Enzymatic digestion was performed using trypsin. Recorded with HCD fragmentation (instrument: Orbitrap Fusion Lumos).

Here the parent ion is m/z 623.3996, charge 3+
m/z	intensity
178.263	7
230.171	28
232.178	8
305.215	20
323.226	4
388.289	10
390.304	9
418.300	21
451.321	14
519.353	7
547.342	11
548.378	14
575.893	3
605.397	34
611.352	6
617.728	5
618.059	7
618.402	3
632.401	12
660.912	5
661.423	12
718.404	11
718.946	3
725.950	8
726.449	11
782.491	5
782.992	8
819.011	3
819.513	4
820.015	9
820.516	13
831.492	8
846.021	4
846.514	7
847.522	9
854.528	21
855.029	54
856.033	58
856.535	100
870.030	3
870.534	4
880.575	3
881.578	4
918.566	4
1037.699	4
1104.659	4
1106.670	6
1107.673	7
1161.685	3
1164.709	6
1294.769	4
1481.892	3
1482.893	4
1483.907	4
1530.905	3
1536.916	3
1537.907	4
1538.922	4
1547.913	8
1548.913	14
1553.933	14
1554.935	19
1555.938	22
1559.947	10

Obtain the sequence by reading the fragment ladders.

From precursor m/z 623.3996 and charge 3+, the neutral mass comes to 1867.177 Da.

y series, reading in from the C-terminus, initial value water plus a proton (19.018):
y1 451.321: +432.303 = K(+304.21)
y2 548.378: +97.057 = P
y3 605.397: +57.019 = G
y4 1037.699: +432.302 = K(+304.21)
From the final y ion to the whole peptide (MH+): 830.49 = a stretch of undetermined residues

b series read N-terminus first; origin at a proton (1.007):
b1 418.300: +417.293 = L/I with the terminal +304.21
b2 547.342: +129.042 = E
b4 718.404: +171.062 = a gap that may be G + N (this step gives no order)
b5 831.492: +113.088 = L/I

The steps fix [TMTpro]-LE(171.062 Da)LK[TMTpro]GPK[TMTpro], where a mass stands for residues that they leave open. L stands for leucine or isoleucine, which have the same mass.

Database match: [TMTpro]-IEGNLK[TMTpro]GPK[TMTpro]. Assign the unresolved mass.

GN accounts for the 171.062 gap (calc. 171.064).
The whole peptide comes to 1867.171 Da, against 1867.177 measured.

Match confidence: 99%
Peak labels: whole tag at 305.22, a1+ at 390.30, b1+ at 418.30, y1+ at 451.32, y4++ at 519.35, b2+ at 547.34, y2+ at 548.38, y5++ at 575.89, y3+ at 605.40, prec-NH3+++ at 617.73, prec-NH3+++ isotope at 618.06, b6++ at 632.40, b7++ at 660.91, y7++ at 661.42, b4+ at 718.40, y8++ at 725.95, y8++ isotope at 726.45, b5+ at 831.49, y4+ at 1037.70